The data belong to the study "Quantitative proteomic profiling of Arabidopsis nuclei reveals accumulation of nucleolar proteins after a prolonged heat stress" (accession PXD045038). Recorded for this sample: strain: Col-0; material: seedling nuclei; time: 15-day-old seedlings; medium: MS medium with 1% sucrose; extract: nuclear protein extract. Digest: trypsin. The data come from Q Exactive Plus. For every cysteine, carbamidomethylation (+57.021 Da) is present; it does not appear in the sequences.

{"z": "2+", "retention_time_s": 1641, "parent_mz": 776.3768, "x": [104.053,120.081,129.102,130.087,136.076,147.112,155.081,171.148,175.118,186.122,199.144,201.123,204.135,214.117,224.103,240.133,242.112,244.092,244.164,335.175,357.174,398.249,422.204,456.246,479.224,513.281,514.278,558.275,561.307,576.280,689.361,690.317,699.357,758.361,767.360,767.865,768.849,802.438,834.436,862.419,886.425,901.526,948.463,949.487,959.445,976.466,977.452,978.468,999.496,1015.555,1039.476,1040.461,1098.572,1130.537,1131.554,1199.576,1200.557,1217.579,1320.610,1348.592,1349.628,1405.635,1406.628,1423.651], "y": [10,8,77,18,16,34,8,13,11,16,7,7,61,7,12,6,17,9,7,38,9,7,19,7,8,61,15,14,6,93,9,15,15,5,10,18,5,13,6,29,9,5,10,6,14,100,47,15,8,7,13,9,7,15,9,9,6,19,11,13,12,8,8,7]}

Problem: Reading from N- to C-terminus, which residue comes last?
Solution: Lysine [K].

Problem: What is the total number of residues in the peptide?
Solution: Its length is 13 residues.

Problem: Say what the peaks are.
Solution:
147.112 → y1 +K
204.135 → y2 +G
335.175 → y3 +M
422.204 → y4 +S
479.224 → y5 +G
576.280 → y6 +P
690.317 → y7 +N
1039.476 → y9 +WY
398.249 → b3 +RLQ
513.281 → b4 +D
699.357 → b5 +W
862.419 → b6 +Y
976.466 → b7 +N
1130.537 → b9 +PG
1217.579 → b10 +S
1348.592 → b11 +M
1405.635 → b12 +G
129.102 → y1-H2O
130.087 → y1-NH3
186.122 → y2-H2O
558.275 → y6-H2O
959.445 → b7-NH3
1199.576 → b10-H2O
1200.557 → b10-NH3
948.463 → a7
1320.610 → a11
767.360 → precursor-H2O++
767.865 → precursor-NH3++
155.081 → int(PG)
224.103 → int(PGS-H2O)
242.112 → int(PGS)
244.092 → int(QD)
357.174 → int(LQD)
104.053 → imm M
136.076 → imm Y
1406.628 → b12 M+1

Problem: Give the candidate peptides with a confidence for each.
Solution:
#1 RLQDWYNPGSMGK | 99%

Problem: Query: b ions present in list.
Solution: b3, b4, b5, b6, b7, b9, b10, b11 and b12.

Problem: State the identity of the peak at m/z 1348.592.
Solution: Identity of m/z 1348.592: b11 - the first 11 residues (RLQDWYNPGSM), charge 1+.

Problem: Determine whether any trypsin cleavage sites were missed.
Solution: The sequence shows 1: after R1.